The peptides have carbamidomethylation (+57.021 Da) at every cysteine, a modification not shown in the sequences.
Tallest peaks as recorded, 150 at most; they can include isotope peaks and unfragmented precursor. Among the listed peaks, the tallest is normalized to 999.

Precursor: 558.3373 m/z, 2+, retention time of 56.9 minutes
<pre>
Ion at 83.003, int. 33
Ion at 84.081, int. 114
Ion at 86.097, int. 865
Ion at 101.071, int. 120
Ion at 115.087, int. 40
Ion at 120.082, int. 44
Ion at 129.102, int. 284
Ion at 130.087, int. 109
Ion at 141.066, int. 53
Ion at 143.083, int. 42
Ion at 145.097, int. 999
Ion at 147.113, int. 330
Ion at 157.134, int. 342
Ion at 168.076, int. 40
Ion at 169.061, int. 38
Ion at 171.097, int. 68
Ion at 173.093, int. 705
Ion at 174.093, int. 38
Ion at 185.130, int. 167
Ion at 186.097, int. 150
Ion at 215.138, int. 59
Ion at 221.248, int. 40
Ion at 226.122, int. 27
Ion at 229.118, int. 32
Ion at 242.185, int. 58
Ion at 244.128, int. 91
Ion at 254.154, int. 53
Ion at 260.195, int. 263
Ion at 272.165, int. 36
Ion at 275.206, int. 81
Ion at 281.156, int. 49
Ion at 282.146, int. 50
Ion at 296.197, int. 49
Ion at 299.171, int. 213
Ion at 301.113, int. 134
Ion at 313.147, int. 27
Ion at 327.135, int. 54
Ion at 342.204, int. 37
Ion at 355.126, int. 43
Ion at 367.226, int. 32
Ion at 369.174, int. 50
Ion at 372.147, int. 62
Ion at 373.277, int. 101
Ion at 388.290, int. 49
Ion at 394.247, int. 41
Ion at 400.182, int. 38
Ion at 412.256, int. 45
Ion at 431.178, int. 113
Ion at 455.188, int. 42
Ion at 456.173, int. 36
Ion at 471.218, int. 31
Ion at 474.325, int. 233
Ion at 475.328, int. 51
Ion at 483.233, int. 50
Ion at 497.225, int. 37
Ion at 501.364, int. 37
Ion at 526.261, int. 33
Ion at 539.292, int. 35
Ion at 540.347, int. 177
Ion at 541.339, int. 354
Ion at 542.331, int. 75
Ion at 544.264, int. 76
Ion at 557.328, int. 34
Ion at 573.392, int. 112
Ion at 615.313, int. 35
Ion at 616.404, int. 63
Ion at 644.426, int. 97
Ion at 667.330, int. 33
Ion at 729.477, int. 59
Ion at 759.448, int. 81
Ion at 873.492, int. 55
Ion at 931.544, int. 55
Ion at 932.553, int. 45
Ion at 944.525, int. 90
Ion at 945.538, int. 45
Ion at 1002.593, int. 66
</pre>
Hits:
1. IASDLDIIKK (confidence 99%)
Modified residues: none
Elemental formula: C50H90N12O16
Mass error: +0.2 ppm
Bond coverage: 8 of 9
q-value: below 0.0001
From protein: Protein RecA (recA, Q04IM6)
Location: 294-303
Neutral mass: 1114.660 Da
Stretches of unproven order: D6-I7
Fragment annotation: 84.081: imm(K-NH3), 86.097: imm(L/I), 129.102: y1-H2O, 130.087: y1-NH3, 147.113: y1, 157.134: a2, 185.130: b2, 254.154: b3-H2O, 272.165: b3, 275.206: y2, 342.204: LDI internal, 369.174: b4-H2O, 388.290: y3, 431.178: SDLD internal, 616.404: y5, 729.477: y6, 931.544: y8, 932.553: y8 isotope, 1002.593: y9

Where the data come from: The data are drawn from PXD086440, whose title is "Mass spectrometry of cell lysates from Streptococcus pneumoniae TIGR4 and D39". The study covers Streptococcus pneumoniae TIGR4 and Streptococcus pneumoniae D39. Sample details: strain: TIGR4; genotype: wild type; material: cell lysate; extract: size-exclusion fractions 4-5, >10 kDa, SDS-PAGE band. The peptides result from digestion with trypsin. The instrument in this experiment was Q Exactive HF.